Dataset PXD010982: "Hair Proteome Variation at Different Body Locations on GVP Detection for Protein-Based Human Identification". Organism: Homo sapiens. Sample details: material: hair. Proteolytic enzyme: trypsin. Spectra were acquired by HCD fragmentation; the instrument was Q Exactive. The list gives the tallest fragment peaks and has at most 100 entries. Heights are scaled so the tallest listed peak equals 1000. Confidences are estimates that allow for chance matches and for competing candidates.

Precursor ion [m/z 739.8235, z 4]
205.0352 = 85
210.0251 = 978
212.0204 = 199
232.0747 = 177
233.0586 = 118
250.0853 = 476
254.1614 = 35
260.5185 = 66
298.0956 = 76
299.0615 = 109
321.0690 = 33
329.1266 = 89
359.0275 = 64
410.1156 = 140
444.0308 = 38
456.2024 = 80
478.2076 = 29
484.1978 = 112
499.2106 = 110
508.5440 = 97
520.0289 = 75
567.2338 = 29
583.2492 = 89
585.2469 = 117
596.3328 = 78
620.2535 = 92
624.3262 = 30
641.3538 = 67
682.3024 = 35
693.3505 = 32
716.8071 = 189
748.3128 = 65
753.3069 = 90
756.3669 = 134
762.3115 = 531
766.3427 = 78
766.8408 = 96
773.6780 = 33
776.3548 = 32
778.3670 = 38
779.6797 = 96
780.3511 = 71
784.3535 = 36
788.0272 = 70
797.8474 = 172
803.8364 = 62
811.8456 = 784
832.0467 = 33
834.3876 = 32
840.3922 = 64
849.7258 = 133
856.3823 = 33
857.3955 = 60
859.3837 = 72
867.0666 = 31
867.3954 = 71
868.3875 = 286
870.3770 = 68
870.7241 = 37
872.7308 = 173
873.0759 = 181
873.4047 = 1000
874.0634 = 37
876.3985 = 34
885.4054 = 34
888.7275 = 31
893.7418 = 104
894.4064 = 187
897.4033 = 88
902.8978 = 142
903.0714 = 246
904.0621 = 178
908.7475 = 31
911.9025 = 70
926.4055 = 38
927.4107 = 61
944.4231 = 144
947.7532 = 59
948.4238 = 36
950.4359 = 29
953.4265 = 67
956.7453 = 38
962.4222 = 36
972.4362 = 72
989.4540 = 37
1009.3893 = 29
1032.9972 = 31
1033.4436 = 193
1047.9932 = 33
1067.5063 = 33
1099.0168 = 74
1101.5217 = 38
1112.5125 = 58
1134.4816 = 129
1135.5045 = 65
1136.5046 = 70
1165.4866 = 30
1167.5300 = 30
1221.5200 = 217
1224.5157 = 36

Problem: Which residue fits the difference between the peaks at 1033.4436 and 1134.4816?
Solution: The observed gap, 101.0380, agrees with the residue mass of threonine (T), 101.0477.

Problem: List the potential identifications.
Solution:
* VSC(+57.02)HTTC(+57.02)YRPTC(+57.02)VISTC(+57.02)PRPLC(+57.02)C(+57.02)A [almost certain]

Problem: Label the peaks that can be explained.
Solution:
y2: 250.0853
y3: 410.1156
y5: 620.2535
y6: 776.3548
y7: 873.4047
y8: 1033.4436
y9: 1134.4816
y10: 1221.5200
y21+++: 870.7241
b4: 484.1978
b5: 585.2469
b8: 1009.3893
b9: 1165.4866
b9++: 583.2492
b11++: 682.3024
b12++: 762.3115
b12+++: 508.5440
b13++: 811.8456
b14++: 868.3875
b15++: 911.9025
b16++: 962.4222
b19+++: 779.6797
b21+++: 849.7258
b22+++: 903.0714
y2-H2O: 232.0747
y7-NH3: 856.3823
b3-H2O: 329.1266
b5-H2O: 567.2338
b12-H2O++: 753.3069
b14-H2O++: 859.3837
b15-H2O++: 902.8978
b16-H2O++: 953.4265
a4: 456.2024
internal RP: 254.1614
internal C(+57.02)H: 298.0956
internal C(+57.02)C(+57.02): 321.0690
internal PRPLC(+57.02): 624.3262
internal PRPLC(+57.02)C(+57.02): 784.3535